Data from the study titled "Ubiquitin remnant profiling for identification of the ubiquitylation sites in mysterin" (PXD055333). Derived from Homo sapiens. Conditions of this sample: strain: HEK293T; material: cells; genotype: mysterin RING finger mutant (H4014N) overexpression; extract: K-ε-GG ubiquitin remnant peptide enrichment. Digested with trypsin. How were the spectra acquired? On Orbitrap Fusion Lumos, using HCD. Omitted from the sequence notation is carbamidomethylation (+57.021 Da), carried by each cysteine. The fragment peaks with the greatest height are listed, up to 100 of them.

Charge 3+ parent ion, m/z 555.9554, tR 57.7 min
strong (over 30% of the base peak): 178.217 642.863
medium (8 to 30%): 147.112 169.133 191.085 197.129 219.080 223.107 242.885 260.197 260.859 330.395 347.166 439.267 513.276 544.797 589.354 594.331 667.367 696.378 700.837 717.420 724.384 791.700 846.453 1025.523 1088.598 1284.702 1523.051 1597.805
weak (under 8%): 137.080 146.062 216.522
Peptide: MSYPVK[GG]EQESILK - very high
Modifications: a diglycine remnant of ubiquitin on K6; Calculated monoisotopic mass: 1664.8444 Da; Precursor mass error: +0.0 ppm; Bond coverage: 9 of 12; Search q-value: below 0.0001; Protein match: Solute carrier family 35 member F5 (SLC35F5, Q8WV83); Species: Homo sapiens; Observed mass: 1664.844 Da; Order taken from the database: M1-S2, E9-I11
Assigned peaks:
ion	m/z
y10++	642.863
y1+	147.112
y7+	846.453
y8+	1088.598
y2+	260.197
b2+	219.080
int(PVK[GG])	439.267
a2+	191.085
y5+	589.354
y10+	1284.702
y11++	724.384
y9++	594.331
int(PV)	197.129
int(PV-CO)	169.133
y6+	717.420
y8++	544.797